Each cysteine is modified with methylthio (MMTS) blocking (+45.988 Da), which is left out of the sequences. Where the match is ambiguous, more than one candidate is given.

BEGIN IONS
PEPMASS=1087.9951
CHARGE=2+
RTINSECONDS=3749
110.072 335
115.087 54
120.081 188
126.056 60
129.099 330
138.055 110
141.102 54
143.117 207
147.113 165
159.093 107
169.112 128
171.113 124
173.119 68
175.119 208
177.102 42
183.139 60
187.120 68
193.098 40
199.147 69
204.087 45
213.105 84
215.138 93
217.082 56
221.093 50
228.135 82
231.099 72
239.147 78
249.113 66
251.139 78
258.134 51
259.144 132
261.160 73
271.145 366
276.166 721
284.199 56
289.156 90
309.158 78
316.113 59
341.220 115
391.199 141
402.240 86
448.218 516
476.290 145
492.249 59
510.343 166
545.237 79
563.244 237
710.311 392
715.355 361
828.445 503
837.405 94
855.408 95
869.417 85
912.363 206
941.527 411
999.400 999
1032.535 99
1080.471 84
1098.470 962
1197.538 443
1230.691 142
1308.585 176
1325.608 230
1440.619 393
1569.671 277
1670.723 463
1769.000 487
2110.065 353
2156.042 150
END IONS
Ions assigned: y1 at 175.12; y2 at 276.17; y3 at 391.20; y4 at 448.22; y5 at 563.24; y6 at 710.31; y8 at 912.36; y9 at 999.40; y10 at 1098.47; y11 at 1197.54; y12 at 1325.61; y13 at 1440.62; y14 at 1569.67; y15 at 1670.72; b2 at 171.11; b3 at 284.20; b4 at 341.22; y2-NH3 at 259.14; y5-H2O at 545.24; y10-H2O at 1080.47; y12-NH3 at 1308.59; a2 at 143.12; internal GY-CO at 193.10; internal DT at 217.08; internal GY at 221.09; internal QV at 228.14; internal TE at 231.10; imm F at 120.08
Proposed peptide: GILGYTEDQVVSSDFN[+0.9840]GDTR isolated at M+1, probability 90%
Formula: C92H140N24O37
Backbone bonds with an ion: 17 of 19
Neutral mass: 2173.976 Da (M+1 peak)
Order not fixed by the main ion series: G1-I2, S13-D14

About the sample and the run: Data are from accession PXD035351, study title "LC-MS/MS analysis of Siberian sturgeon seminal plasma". The material is from Acipenser baerii. Proteomic characterisation of seminal plasma from mature male Siberian sturgeon after hormone-induced spermiation, combining gel-free LC-MS/MS with 2DE and blue native/SDS-PAGE. There are no experimental groups; six males were sampled and each sample was acquired over several MS1 scan ranges. Sample details: material: seminal plasma; treatment: LH-RH injection. The sample was digested using trypsin. The instrument used was Orbitrap Exploris 480.